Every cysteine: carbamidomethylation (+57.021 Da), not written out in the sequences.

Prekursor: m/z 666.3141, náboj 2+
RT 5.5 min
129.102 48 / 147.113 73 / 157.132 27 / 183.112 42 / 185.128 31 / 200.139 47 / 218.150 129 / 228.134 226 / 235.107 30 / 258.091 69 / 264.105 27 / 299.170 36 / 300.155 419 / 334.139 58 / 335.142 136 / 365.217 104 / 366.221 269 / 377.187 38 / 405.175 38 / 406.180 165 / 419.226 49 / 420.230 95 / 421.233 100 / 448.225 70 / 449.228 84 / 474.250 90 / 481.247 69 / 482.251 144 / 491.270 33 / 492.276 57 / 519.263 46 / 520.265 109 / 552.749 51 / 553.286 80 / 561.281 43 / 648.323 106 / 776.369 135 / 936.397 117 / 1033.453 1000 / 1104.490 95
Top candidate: GAVAPCQSSPMAR
Confidence in the match: 0.99
Close rivals: none close
Modifications: only the fixed ones
Chemical formula: C53H90N18O18S2
Monoisotopic mass: 1330.6122 Da
Precursor error: +1.1 ppm
Share of listed intensity explained: 42%
Residues the ladder does not order: G1-V3, Q7-S8, P10-R13
Assignments:
y4	474.250
y5	561.281
y7	776.369
y8	936.397
y9	1033.453
y10	1104.490
y10²⁺	552.749
b3	228.134
b4	299.170
a3	200.139
int. PC	258.091

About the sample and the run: The peptides come from proteins digested with trypsin. Analysis was carried out on Orbitrap Fusion Lumos.